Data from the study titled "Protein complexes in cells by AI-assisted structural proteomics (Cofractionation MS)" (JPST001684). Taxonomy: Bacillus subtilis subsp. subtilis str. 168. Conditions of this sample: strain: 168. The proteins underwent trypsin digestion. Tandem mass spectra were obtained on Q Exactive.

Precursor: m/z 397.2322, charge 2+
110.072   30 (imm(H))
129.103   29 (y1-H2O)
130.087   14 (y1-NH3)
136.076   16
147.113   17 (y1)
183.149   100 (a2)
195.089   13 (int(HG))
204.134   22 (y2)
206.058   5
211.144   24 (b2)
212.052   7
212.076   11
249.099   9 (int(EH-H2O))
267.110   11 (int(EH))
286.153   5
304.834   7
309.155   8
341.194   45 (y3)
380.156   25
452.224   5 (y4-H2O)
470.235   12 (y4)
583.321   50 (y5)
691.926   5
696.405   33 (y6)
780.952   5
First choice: PLIEHGK
Probability: 99%
Close rivals: none found
Modifications: none | Theoretical neutral mass: 792.4494 Da | Mass error: +0.6 ppm | Explained intensity: 82% | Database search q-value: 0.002 | Order taken from the database: none